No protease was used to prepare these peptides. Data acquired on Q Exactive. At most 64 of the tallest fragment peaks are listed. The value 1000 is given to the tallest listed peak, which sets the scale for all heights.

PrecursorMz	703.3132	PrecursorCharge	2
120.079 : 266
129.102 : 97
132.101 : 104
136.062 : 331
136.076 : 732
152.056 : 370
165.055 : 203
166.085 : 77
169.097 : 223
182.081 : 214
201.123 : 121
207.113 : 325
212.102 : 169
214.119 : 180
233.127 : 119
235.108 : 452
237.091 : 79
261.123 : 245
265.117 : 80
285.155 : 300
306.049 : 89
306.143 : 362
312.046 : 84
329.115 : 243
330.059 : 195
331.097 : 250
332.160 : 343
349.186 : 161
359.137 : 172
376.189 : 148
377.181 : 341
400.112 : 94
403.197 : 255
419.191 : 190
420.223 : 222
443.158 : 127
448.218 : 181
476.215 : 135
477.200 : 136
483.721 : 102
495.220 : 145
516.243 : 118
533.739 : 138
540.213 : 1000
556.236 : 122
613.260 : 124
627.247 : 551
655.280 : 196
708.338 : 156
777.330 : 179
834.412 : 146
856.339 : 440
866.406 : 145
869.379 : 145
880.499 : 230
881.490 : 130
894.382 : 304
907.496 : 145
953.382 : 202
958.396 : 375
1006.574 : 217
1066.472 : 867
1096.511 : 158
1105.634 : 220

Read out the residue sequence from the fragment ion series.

Precursor: m/z 703.3132; charge: 2+; neutral mass: 1404.612 Da.

From the C-terminus, the y series, with water plus one proton (19.018) as its origin:
y1 182.081: +163.063 = Y
y2 329.115: +147.034 = M(+15.99)
y3 443.158: +114.043 = N
y4 540.213: +97.055 = P
y5 627.247: +87.034 = S
y ion 958.396: +331.149 = an unassigned stretch
Mass difference, last y ion to MH+: 447.22 = an unassigned stretch

b series read N-terminus first; origin at a proton (1.007):
b2 235.108: +234.101 = a mass that would fit A + Y, or F + S, or H + P
b3 306.143: +71.035 = A
b4 377.181: +71.038 = A
b5 448.218: +71.037 = A
b ion 866.406: +418.188 = an unassigned stretch

From these steps alone: [234.101 Da]AAA[331.149 Da]SPNM(+15.99)Y.

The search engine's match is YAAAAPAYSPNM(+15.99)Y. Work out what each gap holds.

234.101 Da is YA, whose residues add up to 234.100.
331.149 Da is PAY, whose residues add up to 331.153.
The whole peptide comes to 1404.602 Da, against 1404.612 measured.

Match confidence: almost certain, 99%
Assignments: 136.076 immonium Y, 182.081 y1, 207.113 a2, 214.119 int(AAA), 235.108 b2, 265.117 y2-CH4SO, 285.155 int(AAAA), 306.143 b3, 329.115 y2, 332.160 int(PAY), 349.186 a4, 359.137 int(PNM(+15.99)), 377.181 b4, 403.197 int(APAY), 419.191 int(PAYS), 420.223 a5, 443.158 y3, 448.218 b5, 476.215 y4-CH4SO, 516.243 int(PAYSP), 540.213 y4, 627.247 y5, 866.406 b9, 958.396 y8